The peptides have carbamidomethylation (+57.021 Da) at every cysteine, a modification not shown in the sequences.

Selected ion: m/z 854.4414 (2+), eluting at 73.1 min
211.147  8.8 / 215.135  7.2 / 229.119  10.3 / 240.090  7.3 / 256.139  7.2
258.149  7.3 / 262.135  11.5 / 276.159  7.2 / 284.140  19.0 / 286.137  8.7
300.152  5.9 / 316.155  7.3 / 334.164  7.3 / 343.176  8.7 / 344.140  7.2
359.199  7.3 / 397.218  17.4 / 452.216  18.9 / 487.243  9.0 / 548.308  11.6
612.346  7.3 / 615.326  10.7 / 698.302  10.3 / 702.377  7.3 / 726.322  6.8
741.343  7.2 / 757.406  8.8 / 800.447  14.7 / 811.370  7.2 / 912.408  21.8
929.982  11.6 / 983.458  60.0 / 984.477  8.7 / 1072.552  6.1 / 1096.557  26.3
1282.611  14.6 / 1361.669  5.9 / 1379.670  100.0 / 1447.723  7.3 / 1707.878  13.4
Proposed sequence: SIKPWLATLMDNYR
Probability: 0.90
PTMs: none
Calculated monoisotopic mass: 1706.8814 Da
Precursor error: -7.7 ppm
Backbone bonds with an ion: 8 of 13
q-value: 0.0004
Organism: Oncorhynchus mykiss
Neutral mass: 1706.868 Da
Peak labels:
211.147  8.8 "?" / 215.135  7.2 "?" / 229.119  10.3 "?" / 240.090  7.3 "?" / 256.139  7.2 "?"
258.149  7.3 "?" / 262.135  11.5 "?" / 276.159  7.2 "?" / 284.140  19.0 "?" / 286.137  8.7 "?"
300.152  5.9 "?" / 316.155  7.3 "?" / 334.164  7.3 "?" / 343.176  8.7 "?" / 344.140  7.2 "?"
359.199  7.3 "?" / 397.218  17.4 "int PWL" / 452.216  18.9 "y3" / 487.243  9.0 "?" / 548.308  11.6 "?"
612.346  7.3 "b5" / 615.326  10.7 "?" / 698.302  10.3 "y5" / 702.377  7.3 "?" / 726.322  6.8 "?"
741.343  7.2 "?" / 757.406  8.8 "?" / 800.447  14.7 "?" / 811.370  7.2 "y6" / 912.408  21.8 "y7"
929.982  11.6 "?" / 983.458  60.0 "y8" / 984.477  8.7 "?" / 1072.552  6.1 "?" / 1096.557  26.3 "y9"
1282.611  14.6 "y10" / 1361.669  5.9 "y11-H2O" / 1379.670  100.0 "y11" / 1447.723  7.3 "?" / 1707.878  13.4 "p"

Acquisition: This sample is of Oncorhynchus mykiss origin. Recorded for this sample: material: posterior intestinal mucosa; treatment: Yersinia ruckeri biotype 2 (A7959-11) bath exposure; time: 3 days post exposure; extract: FASP tryptic digest. Proteins were subjected to digestion with trypsin. Instrument used: TripleTOF 5600.